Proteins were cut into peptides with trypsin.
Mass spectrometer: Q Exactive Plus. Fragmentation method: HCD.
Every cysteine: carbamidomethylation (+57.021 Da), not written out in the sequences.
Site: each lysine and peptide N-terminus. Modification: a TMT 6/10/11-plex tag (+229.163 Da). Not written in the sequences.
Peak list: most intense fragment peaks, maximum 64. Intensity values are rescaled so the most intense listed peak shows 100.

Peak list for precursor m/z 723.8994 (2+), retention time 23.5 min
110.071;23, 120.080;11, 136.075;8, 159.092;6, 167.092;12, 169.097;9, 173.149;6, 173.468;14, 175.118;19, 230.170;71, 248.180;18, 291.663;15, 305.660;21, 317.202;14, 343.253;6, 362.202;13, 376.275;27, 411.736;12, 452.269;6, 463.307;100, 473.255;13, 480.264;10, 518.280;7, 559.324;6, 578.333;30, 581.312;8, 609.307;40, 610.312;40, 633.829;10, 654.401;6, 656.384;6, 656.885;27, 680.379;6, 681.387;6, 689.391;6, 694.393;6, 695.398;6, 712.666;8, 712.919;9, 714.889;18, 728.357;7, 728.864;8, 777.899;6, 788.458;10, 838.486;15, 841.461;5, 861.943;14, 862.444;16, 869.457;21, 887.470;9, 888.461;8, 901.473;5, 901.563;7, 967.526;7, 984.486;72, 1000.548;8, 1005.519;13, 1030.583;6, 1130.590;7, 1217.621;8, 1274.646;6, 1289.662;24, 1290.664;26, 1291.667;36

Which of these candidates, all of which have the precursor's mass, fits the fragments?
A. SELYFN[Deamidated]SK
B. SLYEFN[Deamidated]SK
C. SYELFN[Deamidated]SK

Candidate C, SYELFN[Deamidated]SK.

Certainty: 0.99
Annotated peaks:
376.28	y1
463.31	y2
578.33	y3
838.49	y5
967.53	y6
1130.59	y7
317.20	b1
480.26	b2
609.31	b3
869.46	b5
984.49	b6
452.27	a2
581.31	a3
841.46	a5
714.89	prec-H2O^2
120.08	imm(F)
136.08	imm(Y)
230.17	cleaved tag